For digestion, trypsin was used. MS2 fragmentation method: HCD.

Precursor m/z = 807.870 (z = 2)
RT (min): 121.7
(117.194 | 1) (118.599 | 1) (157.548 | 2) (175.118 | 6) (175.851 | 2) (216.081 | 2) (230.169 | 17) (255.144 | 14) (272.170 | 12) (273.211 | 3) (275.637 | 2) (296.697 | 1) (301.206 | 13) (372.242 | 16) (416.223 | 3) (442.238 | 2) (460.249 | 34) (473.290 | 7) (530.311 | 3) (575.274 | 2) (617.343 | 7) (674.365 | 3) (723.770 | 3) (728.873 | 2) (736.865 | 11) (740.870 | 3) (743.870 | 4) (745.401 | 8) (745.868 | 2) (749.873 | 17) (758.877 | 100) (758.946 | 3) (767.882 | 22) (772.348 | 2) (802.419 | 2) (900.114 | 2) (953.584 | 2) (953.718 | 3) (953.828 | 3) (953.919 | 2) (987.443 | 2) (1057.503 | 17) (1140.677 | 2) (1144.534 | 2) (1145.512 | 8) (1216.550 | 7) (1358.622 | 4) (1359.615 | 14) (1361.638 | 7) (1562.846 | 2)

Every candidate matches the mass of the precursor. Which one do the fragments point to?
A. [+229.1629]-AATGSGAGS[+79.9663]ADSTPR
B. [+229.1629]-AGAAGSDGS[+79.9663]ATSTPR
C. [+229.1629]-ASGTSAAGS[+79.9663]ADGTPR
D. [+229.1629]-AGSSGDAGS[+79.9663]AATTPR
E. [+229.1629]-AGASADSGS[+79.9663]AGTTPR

A. The counts of b and y ions that match are 12 for A, 4 for B, 3 for C, 3 for D and 3 for E.

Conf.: near certain
What each peak is: y1 at 175.118 | intact tag at 230.169 | y2-NH3 at 255.144 | y2 at 272.170 | a1 at 273.211 | b1 at 301.206 | b2 at 372.242 | y4-H2O at 442.238 | y4 at 460.249 | b3 at 473.290 | b4 at 530.311 | y5 at 575.274 | b5 at 617.343 | b6 at 674.365 | b7 at 745.401 | prec-H3PO4²⁺ at 758.877 | y8-H3PO4 at 772.348 | b8 at 802.419 | y11-H3PO4 at 987.443 | b11-H3PO4 at 1057.503 | b12-H3PO4 at 1144.534 | y13-H3PO4 at 1145.512 | y14-H3PO4 at 1216.550